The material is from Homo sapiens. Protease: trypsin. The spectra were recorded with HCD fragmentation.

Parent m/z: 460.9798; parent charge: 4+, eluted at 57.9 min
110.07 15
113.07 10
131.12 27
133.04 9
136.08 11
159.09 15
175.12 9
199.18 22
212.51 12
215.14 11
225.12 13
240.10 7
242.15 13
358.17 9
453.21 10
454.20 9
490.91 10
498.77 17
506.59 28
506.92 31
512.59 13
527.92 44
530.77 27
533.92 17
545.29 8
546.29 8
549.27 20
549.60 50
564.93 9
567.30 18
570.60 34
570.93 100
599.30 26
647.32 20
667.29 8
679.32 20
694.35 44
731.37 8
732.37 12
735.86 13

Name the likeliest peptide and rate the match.
LQELC(+57.02)HGWLRPEM(+15.99)R
Posterior probability: 99%
Runners-up: none found

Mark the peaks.
y1 175.12 | y8^2 530.77 | y9^2 599.30 | y10^2 679.32 | y10^3 453.21 | y11^2 735.86 | y11^3 490.91 | y12^3 533.92 | b2 242.15 | y8-CH4SO^2 498.77 | y9-CH4SO^2 567.30 | y10-CH4SO^2 647.32 | b2-NH3 225.12 | H immonium 110.07 | C(cam) immonium 133.04 | W immonium 159.09